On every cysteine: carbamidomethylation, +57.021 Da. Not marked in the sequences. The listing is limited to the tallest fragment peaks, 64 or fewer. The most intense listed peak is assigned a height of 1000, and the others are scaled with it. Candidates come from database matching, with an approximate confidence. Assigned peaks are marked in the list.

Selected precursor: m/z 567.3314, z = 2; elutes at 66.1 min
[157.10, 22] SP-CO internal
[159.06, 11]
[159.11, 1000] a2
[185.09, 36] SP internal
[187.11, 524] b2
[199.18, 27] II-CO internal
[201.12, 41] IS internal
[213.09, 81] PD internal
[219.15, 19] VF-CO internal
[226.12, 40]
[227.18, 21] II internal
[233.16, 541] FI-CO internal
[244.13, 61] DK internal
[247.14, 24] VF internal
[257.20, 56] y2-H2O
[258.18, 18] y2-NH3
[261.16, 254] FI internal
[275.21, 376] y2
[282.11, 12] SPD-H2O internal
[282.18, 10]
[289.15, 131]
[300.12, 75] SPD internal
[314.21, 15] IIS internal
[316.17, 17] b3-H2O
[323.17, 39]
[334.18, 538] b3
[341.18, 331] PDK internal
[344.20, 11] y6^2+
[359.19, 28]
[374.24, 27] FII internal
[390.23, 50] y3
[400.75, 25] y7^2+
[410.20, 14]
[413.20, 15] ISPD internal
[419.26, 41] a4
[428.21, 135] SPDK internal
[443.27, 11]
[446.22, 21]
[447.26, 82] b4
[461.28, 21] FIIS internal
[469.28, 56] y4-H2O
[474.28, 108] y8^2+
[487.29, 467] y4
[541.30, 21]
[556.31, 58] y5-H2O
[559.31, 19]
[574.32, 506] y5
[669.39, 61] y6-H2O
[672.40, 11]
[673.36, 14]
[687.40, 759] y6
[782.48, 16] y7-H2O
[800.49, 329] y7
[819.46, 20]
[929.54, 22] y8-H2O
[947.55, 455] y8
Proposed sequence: SVFIISPDKK
Est. probability: 99%
Mods: none; Chemical formula: C53H88N12O15; Calculated monoisotopic mass: 1132.6492 Da; Mass error: -0.8 ppm; Matched intensity: 95%; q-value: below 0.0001; Protein's organism: Ruegeria pomeroyi; Precursor neutral mass: 1132.648 Da

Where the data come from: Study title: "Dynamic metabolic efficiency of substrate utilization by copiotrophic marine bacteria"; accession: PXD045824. Species listed for the study: Alteromonas macleodii and Ruegeria pomeroyi DSS-3. Conditions of this sample: strain: DSS-3; material: cells; medium: acetate. Digest: trypsin. Instrument | Orbitrap Fusion.